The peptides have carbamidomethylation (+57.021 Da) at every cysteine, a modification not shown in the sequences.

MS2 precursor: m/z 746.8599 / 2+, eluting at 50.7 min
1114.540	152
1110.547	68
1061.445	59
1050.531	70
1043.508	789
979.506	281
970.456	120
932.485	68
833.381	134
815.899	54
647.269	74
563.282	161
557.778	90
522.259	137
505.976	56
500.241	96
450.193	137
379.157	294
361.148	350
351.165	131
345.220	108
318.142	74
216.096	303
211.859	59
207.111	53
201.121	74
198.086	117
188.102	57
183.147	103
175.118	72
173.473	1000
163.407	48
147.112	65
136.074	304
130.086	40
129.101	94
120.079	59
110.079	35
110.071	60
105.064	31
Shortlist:
1. (carb)-ATYAPLSVM(ox)HSEK - 85%
2. another sequence or form - 15%
Calculated monoisotopic mass: 1491.7028 Da
Mass error: +1.7 ppm
Share of listed intensity explained: 62%
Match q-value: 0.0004
Species: Labeo rohita
Measured neutral mass: 1491.705 Da
Residues whose order the peaks leave open: A1-T2, P5-L6, S7-V8, H10-E12
Peaks accounted for:
110.071,imm. H
129.101,y1-H2O
130.086,y1-NH3
136.074,imm. Y
147.112,y1
188.102,a2
198.086,b2-H2O
201.121,internal-LS
216.096,b2
351.165,a3
361.148,b3-H2O
379.157,b3
450.193,b4
500.241,y4
522.259,y9^2
557.778,y10^2
647.269,y5
833.381,y7
979.506,y9-CH4SO
1043.508,y9
1114.540,y10

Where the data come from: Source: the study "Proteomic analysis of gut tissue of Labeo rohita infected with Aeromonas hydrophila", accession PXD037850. Derived from Labeo rohita. The sample: material: intestine tissue; treatment: vehicle (PBS injection); time: 48 hours post infection. Proteins were cut into peptides with trypsin. Instrument: Orbitrap Fusion, HCD.